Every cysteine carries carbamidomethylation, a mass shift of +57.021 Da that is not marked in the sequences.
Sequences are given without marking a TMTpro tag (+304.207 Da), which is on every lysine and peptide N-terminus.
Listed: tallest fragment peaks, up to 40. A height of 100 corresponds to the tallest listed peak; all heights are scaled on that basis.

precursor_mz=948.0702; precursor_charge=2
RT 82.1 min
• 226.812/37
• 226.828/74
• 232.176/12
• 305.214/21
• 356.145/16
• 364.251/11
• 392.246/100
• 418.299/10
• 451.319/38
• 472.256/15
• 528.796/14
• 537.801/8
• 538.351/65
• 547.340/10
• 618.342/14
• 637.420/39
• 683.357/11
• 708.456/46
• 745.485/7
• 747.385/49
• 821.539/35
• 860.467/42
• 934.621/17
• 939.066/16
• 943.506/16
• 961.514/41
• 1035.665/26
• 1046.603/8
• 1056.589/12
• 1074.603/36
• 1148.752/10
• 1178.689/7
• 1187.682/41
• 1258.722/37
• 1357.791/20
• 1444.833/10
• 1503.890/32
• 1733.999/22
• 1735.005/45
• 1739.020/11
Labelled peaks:
451.319: y1
538.351: y2
637.420: y3
708.456: y4
821.539: y5
934.621: y6
1035.665: y7
1148.752: y8
1503.890: y11
392.246: b1
618.342: b3
747.385: b4
860.467: b5
961.514: b6
1074.603: b7
1187.682: b8
1258.722: b9
1357.791: b10
1444.833: b11
943.506: b6-H2O
1056.589: b7-H2O
364.251: a1
1046.603: a7
939.066: precursor-H2O++
356.145: PEE internal
683.357: PEEITL internal
305.214: whole tag
Interpretation: SPEEITLLAVSK (99%)
Mods: only the fixed ones
Elemental formula: C73[13C]14H149N15[15N]4O26
Theoretical neutral mass: 1894.1272 Da
Precursor error: -0.7 ppm
Intensity explained: 75%
Backbone bonds with an ion: 10 of 11
Neutral mass: 1894.126 Da

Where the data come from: Digest: trypsin. MS used: Orbitrap Fusion Lumos.